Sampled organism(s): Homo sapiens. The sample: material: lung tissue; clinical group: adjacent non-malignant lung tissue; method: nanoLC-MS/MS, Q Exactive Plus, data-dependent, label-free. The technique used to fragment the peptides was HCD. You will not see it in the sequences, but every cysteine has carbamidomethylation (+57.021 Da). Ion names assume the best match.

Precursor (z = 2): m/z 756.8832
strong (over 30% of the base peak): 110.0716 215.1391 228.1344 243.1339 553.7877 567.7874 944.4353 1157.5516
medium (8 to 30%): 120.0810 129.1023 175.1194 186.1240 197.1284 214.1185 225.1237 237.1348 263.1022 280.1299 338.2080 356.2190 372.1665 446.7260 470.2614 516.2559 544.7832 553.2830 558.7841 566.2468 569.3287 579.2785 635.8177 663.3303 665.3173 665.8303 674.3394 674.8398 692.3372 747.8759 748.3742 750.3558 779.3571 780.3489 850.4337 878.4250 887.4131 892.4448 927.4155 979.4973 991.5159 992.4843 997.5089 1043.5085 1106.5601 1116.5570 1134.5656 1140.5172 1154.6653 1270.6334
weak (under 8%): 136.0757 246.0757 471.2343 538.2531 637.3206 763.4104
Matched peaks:
- y2, 280.1299
- y4, 516.2559
- y5, 663.3303
- y6, 750.3558
- y7, 887.4131
- y8, 944.4353
- y9, 1043.5085
- y10, 1157.5516
- y10(2+), 579.2785
- y11, 1270.6334
- y11(2+), 635.8177
- b2, 243.1339
- b3, 356.2190
- b4, 470.2614
- b5, 569.3287
- b7, 763.4104
- b8, 850.4337
- b9, 997.5089
- b10, 1134.5656
- b10(2+), 567.7874
- b12(2+), 674.3394
- y2-NH3, 263.1022
- y8-NH3, 927.4155
- y10-NH3, 1140.5172
- b2-H2O, 225.1237
- b3-H2O, 338.2080
- b9-H2O, 979.4973
- b10-H2O, 1116.5570
- b10-H2O(2+), 558.7841
- b12-NH3(2+), 665.8303
- a2, 215.1391
- parent-H2O(2+), 747.8759
- parent-NH3(2+), 748.3742
- internal NV-CO, 186.1240
- internal NV, 214.1185
- internal IN, 228.1344
- internal HV, 237.1348
- internal HSF, 372.1665
- internal SFHV, 471.2343
- immonium H, 110.0716
- immonium F, 120.0810
- b12(2+)+i, 674.8398
Leading candidate: EIINVGHSFHVNF
Match probability: 99%
PTMs: none; Molecular formula: C70H101N19O19; Calculated monoisotopic mass: 1511.7521 Da; Matched intensity: 74%; Backbone bonds with an ion: 11 of 12; Protein match: Carbonic anhydrase 1 (CA1, P00915); Measured neutral mass: 1511.752 Da